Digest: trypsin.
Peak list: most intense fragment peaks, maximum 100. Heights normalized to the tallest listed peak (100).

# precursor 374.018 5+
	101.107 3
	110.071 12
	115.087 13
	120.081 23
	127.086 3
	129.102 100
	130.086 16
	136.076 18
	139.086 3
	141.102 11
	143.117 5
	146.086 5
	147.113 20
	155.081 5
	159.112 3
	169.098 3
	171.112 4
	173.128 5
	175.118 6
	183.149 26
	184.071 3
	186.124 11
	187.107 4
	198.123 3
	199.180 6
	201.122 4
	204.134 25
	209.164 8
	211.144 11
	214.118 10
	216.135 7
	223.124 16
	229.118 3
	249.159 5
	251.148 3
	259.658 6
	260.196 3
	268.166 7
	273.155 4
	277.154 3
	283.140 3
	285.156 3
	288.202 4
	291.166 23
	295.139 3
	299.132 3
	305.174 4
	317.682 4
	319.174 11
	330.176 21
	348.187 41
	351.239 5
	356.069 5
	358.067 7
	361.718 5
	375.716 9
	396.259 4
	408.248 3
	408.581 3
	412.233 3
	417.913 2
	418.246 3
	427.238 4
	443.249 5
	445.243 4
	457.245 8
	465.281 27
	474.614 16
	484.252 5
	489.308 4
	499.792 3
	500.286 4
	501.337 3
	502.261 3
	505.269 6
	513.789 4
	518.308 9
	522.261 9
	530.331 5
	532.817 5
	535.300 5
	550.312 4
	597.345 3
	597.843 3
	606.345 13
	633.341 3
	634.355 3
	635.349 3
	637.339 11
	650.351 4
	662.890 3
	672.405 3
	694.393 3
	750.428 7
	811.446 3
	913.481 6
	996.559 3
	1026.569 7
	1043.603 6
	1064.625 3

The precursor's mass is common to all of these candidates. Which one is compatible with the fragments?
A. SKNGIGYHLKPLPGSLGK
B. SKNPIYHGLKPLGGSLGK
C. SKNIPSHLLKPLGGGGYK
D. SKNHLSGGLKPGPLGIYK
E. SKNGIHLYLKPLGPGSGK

(E)
b and y ions matched in the spectrum: 6 for A, 7 for B, 4 for C, 4 for D and 21 for E.

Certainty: 99%
Interpreted peaks:
mz,ion
101.107,imm(K)
110.071,imm(H)
127.086,int(GP-28)
129.102,y1-18
130.086,y1-17
136.076,imm(Y)
143.117,int(GI-28)
146.086,y3^2+
147.113,y1
155.081,int(GP)
171.112,int(GI)
183.149,int(PL-28)
186.124,y2-18
187.107,y2-17
198.123,b2-18
204.134,y2
211.144,int(PL)
214.118,y5-18^2+
216.135,b2
223.124,y5^2+
249.159,int(LY-28)
251.148,int(IH)
268.166,int(PLG)
273.155,y3-18
277.154,int(LY)
285.156,int(NGI)
291.166,y3
299.132,int(GPGS)
319.174,b6^2+
330.176,b3
348.187,y4
375.716,b7^2+
396.259,int(KPLG)
412.233,y9-17^2+
417.913,b11^3+
418.246,b11^3+ 13C
445.243,y5
457.245,b8^2+
474.614,b13^3+
484.252,y6-18
500.286,b5
502.261,y6
505.269,b9-17^2+
513.789,b9^2+
550.312,y11-17^2+
637.339,b6
694.393,y8-18
750.428,b7
913.481,b8
1026.569,b9